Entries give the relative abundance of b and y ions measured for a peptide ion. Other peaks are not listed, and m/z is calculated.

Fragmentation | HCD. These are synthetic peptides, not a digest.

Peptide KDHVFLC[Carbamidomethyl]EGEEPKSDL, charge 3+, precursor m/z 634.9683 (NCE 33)
132.102	19	y1
240.632	1	b4^2
244.129	8	b2
247.129	5	y2
280.158	4	y5^2
314.166	8	b5^2
334.161	2	y3
370.708	13	b6^2
381.188	16	b3
450.723	13	b7^2
462.256	19	y4
480.257	28	b4
515.245	5	b8^2
543.755	6	b9^2
559.309	100	y5
582.248	1	y10^2
608.277	4	b10^2
627.325	28	b5
672.798	2	b11^2
688.351	11	y6
721.324	1	b12^2
740.409	23	b6
817.394	5	y7
874.415	18	y8
886.401	3	b15^2
900.440	7	b7
1003.458	8	y9
1029.482	4	b8
1086.504	3	b9
1163.489	3	y10
1215.546	2	b10
1344.589	2	b11

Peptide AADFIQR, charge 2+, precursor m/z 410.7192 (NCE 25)
143.081	37	b2
175.119	7	y1
258.108	19	b3
282.169	3	y4^2
303.178	17	y2
339.682	1	y5^2
375.201	2	y6^2
405.177	2	b4
416.262	30	y3
518.261	1	b5
563.330	36	y4
678.357	100	y5
749.394	16	y6

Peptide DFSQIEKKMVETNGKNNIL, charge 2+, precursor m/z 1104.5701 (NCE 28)
263.103	10	b2
478.193	12	b4
591.277	12	b5
658.388	6	y6
720.320	6	b6
772.431	6	y7
809.435	7	y14^2
868.438	21	b15^2
873.479	8	y8
925.459	20	b16^2
973.522	34	y17^2
976.510	14	b8
982.481	39	b17^2
1002.521	15	y9
1039.023	100	b18^2
1047.057	35	y18^2
1101.590	8	y10
1107.550	11	b9
1206.619	13	b10
1232.630	7	y11
1335.661	7	b11

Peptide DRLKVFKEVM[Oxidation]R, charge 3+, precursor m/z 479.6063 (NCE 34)
175.119	100	y1
257.161	3	b4^2
272.135	12	b2
306.695	17	b5^2
322.154	3	y2
339.684	18	y5^2
380.229	12	b6^2
385.219	5	b3
413.218	14	y6^2
421.223	19	y3
444.277	46	b7^2
462.752	4	y7^2
508.798	16	b8^2
513.314	42	b4
550.265	45	y4
558.332	6	b9^2
583.342	2	y9^2
612.383	24	b5
678.360	15	y5
759.451	22	b6
825.429	7	y6
887.546	2	b7

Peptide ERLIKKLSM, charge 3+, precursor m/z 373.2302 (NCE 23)
150.058	54	y1
237.090	12	y2
303.686	9	y5^2
384.758	14	b6^2
399.235	27	b3
441.300	43	b7^2
478.269	21	y4
484.816	100	b8^2
494.820	20	y8^2
512.319	24	b4
606.364	36	y5

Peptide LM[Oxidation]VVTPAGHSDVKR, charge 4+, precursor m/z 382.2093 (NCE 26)
175.119	15	y1
201.645	30	y3^2
261.127	33	b2
302.674	2	y5^2
303.214	13	y2
322.842	38	y9^3
356.525	1	y10^3
360.195	40	b3
371.204	18	y6^2
399.714	38	y7^2
402.282	11	y3
435.233	50	y8^2
459.264	24	b4
483.759	100	y9^2
517.309	8	y4
534.283	15	y10^2
560.311	6	b5
583.817	3	y11^2
604.341	31	y5
741.400	5	y6
798.422	12	y7
869.459	8	y8
966.512	1	y9

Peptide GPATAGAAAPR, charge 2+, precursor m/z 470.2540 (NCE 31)
155.081	53	b2
175.119	9	y1
226.119	31	b3
272.172	8	y2
327.166	15	b4
343.209	9	y3
398.203	13	b5
414.246	16	y4
441.743	12	y10^2
485.283	16	y5
542.305	100	y6
613.342	75	y7
714.389	62	y8
785.426	32	y9

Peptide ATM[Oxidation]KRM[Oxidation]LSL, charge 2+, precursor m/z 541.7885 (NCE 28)
132.102	25	y1
173.092	38	b2
219.134	42	y2
320.127	7	b3
376.183	6	b6^2
432.725	60	b7^2
455.746	69	y7^2
476.241	100	b8^2
479.253	13	y4
506.270	57	y8^2
604.324	8	b5
635.354	38	y5
751.359	8	b6
763.449	35	y6
864.443	14	b7
910.485	27	y7

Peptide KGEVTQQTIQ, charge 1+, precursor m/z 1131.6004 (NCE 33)
147.076	15	y1
260.160	11	y2
315.166	15	b3
414.235	51	b4
489.267	13	y4
515.282	37	b5
617.325	13	y5
643.341	80	b6
718.373	9	y6
771.400	78	b7
872.447	82	b8
985.531	100	b9

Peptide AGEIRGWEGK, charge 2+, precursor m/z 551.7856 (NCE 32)
129.066	9	b2
147.113	27	y1
204.134	92	y2
258.108	12	b3
333.177	9	y3
371.193	2	b4
385.701	1	b7^2
423.235	25	y7^2
487.756	9	y8^2
516.267	28	y9^2
519.256	3	y4
527.294	10	b5
576.278	9	y5
584.315	5	b6
732.379	8	y6
770.394	27	b7
845.463	11	y7
899.437	100	b8
956.458	41	b9
1031.527	8	y9

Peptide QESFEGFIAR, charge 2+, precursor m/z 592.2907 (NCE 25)
175.119	8	y1
246.156	21	y2
258.108	26	b2
345.140	5	b3
346.690	1	y6^2
359.240	26	y3
420.224	7	y7^2
463.740	4	y8^2
492.209	1	b4
506.309	12	y4
528.261	1	y9^2
563.330	100	y5
621.251	2	b5
678.273	1	b6
692.373	57	y6
825.341	1	b7
839.441	15	y7
926.473	52	y8
938.425	1	b8
1009.463	1	b9
1055.516	5	y9

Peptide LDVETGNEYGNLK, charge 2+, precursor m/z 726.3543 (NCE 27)
147.113	13	y1
229.118	93	b2
260.197	10	y2
328.187	40	b3
374.240	5	y3
431.261	25	y4
457.229	21	b4
498.243	8	y9^2
558.277	10	b5
562.765	3	y10^2
594.325	30	y5
612.299	15	y11^2
615.298	3	b6
723.367	15	y6
729.341	3	b7
837.410	16	y7
894.432	69	y8
995.479	100	y9
1124.522	56	y10
1223.590	16	y11
1338.617	10	y12

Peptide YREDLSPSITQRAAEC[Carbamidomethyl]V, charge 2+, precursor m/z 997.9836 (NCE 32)
278.117	7	y2
320.172	7	b2
449.214	3	b3
564.241	53	b4
677.325	6	b5
705.335	3	y6
723.870	10	b12^2
759.389	2	b13^2
764.357	11	b6
794.908	2	b14^2
859.429	17	b15^2
916.452	2	y16^2
934.441	6	y8
939.444	8	b16^2
948.442	100	b8
1047.525	3	y9
1061.526	5	b9
1134.557	3	y10
1162.574	3	b10
1231.610	21	y11
1290.632	3	b11
1318.642	13	y12
1431.726	23	y13
1546.753	4	y14
1675.796	7	y15